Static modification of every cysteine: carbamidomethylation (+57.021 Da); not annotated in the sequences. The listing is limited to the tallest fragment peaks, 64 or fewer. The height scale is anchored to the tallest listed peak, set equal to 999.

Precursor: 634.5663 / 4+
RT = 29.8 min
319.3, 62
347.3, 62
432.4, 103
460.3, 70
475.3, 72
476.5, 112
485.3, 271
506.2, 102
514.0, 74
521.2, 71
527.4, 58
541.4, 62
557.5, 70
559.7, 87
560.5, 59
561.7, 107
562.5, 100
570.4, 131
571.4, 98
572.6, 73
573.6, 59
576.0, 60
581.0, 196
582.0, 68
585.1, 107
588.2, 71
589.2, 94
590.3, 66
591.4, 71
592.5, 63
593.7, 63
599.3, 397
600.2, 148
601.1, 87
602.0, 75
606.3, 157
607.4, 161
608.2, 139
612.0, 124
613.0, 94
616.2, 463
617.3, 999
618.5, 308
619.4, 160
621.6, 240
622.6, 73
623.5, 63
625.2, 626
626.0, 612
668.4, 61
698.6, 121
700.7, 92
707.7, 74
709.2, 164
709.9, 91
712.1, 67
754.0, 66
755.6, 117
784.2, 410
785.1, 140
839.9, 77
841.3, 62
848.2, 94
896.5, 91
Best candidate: KTHSAASGTQGSSVNPEPLHSSLDK - 0.90
Molecular formula: C105H171N33O40; Calculated monoisotopic mass: 2534.2361 Da; Protein match: Hamartin (Tsc1, Q9EP53); Residues: 515-539; Protein's organism: Mus musculus; Stretches of unproven order: K1-G8, S13-E17, P18-L19, H20-K25
Labelled peaks: {"617.3": "b19³⁺", "784.2": "y15²⁺", "599.3": "y17³⁺", "485.3": "b10²⁺", "698.6": "b15-H2O²⁺", "755.6": "y14²⁺", "848.2": "y16²⁺", "896.5": "y8", "557.5": "b12²⁺", "712.1": "y13²⁺", "841.3": "b9"}

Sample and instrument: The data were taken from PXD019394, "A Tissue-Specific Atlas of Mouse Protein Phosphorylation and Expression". Organism(s): Mus musculus. Experimental condition: run type: fraction series; material: brain; extract: whole proteome, in-gel tryptic digest; fraction: 4. The digesting enzyme was trypsin. The mass spectrometer used was LTQ Orbitrap, with CID as the fragmentation method. Fragments were measured at unit resolution, so match them within 0.5 m/z.